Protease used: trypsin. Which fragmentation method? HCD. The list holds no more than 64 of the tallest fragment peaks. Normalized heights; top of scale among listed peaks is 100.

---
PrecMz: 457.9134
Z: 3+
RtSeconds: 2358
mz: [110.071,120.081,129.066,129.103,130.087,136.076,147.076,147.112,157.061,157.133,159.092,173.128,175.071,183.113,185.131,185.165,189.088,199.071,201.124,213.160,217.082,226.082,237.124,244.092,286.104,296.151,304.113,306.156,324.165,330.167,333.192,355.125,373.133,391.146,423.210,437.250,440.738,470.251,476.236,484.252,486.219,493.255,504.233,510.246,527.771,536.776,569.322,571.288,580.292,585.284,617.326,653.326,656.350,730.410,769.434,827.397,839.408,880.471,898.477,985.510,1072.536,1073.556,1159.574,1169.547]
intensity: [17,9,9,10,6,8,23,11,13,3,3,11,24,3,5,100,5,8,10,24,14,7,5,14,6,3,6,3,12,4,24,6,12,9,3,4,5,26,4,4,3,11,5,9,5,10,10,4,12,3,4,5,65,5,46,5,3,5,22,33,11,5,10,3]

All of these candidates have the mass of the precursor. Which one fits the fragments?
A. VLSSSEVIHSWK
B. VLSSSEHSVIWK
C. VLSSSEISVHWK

Answer: C
The counts of b and y ions that match are 11 for A, 12 for B and 14 for C.

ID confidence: confident, 99%
Fragment assignments: y1 = 147.112; y2 = 333.192; y3 = 470.251; y4 = 569.322; y5 = 656.350; y6 = 769.434; y7 = 898.477; y8 = 985.510; y8++ = 493.255; y9 = 1072.536; y9++ = 536.776; y10 = 1159.574; y10++ = 580.292; b2 = 213.160; y1-H2O = 129.103; y1-NH3 = 130.087; y7-H2O = 880.471; y7-H2O++ = 440.738; y8-H2O++ = 484.252; y9-H2O++ = 527.771; y10-H2O++ = 571.288; b6-H2O = 585.284; a2 = 185.165; int. SS-CO = 147.076; int. SS-H2O = 157.061; int. LS-CO = 173.128; int. SS = 175.071; int. LS-H2O = 183.113; int. SE-CO = 189.088; int. SE-H2O = 199.071; int. LS = 201.124; int. SE = 217.082; int. SSE-H2O = 286.104; int. SSE = 304.113; int. SVH-H2O = 306.156; int. SVH = 324.165; int. SEI = 330.167; int. SSSE = 391.146; int. ISVH = 437.250; int. SVHW = 510.246; imm H = 110.071; imm W = 159.092